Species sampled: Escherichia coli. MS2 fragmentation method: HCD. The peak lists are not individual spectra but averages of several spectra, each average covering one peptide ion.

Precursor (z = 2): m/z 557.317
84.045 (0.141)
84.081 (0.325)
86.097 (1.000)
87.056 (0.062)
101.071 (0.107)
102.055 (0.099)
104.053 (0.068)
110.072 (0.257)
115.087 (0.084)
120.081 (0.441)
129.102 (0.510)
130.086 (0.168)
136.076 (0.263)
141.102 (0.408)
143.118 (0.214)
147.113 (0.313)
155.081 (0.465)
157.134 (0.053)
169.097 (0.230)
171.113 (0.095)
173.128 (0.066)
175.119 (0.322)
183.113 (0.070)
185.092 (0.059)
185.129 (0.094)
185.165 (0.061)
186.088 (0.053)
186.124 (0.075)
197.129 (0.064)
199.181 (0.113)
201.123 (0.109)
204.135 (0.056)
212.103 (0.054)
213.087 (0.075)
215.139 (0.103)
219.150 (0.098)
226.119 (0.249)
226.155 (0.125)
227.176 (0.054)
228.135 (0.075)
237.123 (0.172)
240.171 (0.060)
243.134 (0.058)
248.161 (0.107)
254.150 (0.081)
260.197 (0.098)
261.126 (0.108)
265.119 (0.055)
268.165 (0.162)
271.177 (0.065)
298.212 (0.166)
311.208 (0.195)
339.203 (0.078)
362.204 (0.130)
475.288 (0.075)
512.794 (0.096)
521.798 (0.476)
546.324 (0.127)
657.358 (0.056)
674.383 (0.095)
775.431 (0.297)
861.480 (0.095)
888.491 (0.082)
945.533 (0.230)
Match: APGLTQALNTK
Confidence in the match: 99%
Also possible: none found
PTMs: none
Theoretical neutral mass: 1112.6190 Da
Backbone bonds with an ion: 10 of 10
Taxon: Escherichia coli
Peak annotations:
- y1, 147.11
- y2, 248.16
- y3, 362.20
- y4, 475.29
- y5, 546.32
- y6, 674.38
- y7, 775.43
- y9, 945.53
- y10^2+, 521.80
- b2, 169.10
- b3, 226.12
- b4, 339.20
- y1-18, 129.10
- y1-17, 130.09
- y6-17, 657.36
- y10-18^2+, 512.79
- a2, 141.10
- a4, 311.21
- internal GL-28, 143.12
- internal PG, 155.08
- internal AL-28, 157.13
- internal GL, 171.11
- internal AL, 185.13
- internal LT-18, 197.13
- internal LT, 215.14
- internal LN, 228.14
- internal PGL, 268.17
- immonium Q-17, 84.05
- immonium K-17, 84.08
- immonium L/I, 86.10
- immonium N, 87.06
- immonium Q, 101.07